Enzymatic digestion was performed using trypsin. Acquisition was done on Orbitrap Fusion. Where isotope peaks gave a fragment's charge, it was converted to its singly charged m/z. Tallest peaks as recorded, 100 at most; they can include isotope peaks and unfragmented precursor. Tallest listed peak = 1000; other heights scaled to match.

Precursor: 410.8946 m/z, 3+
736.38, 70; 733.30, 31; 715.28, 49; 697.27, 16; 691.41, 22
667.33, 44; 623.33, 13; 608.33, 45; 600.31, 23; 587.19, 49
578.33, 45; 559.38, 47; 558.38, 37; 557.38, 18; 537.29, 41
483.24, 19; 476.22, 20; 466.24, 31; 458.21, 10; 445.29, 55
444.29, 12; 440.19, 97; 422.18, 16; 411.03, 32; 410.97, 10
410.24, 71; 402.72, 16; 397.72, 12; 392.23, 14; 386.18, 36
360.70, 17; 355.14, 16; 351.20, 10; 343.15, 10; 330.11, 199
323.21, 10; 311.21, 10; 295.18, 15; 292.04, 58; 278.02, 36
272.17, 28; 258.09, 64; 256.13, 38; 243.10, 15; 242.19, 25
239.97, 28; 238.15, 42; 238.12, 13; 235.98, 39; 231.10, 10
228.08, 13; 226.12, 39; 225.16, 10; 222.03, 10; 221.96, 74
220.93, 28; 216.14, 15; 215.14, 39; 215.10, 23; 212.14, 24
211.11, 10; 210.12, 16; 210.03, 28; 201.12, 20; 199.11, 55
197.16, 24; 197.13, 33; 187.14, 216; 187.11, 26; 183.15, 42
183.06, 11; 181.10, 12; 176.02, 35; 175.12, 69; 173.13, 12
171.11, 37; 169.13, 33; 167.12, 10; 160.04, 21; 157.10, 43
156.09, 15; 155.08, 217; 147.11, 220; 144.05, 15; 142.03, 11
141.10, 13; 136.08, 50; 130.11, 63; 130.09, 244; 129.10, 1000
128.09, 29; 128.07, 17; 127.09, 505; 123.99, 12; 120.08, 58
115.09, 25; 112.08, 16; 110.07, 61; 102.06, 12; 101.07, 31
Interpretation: GVAGPIQAAGHPR
Reliability: 98%
Other contenders: none
PTMs: none
Molecular formula: C53H87N19O15
Calculated monoisotopic mass: 1229.6629 Da
Matched intensity: 30%
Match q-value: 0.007
Observed mass: 1229.662 Da
Stretches of unproven order: G1-V2, A3-I6, A9-H11
Assigned peaks: 101.07: imm(Q); 110.07: imm(H); 129.10: a2; 130.11: a2 isotope; 157.10: b2; 175.12: y1; 210.12: b3-H2O; 226.12: AGP internal; 272.17: y2; 410.24: PIQA internal; 537.29: y5; 608.33: y6; 736.38: y7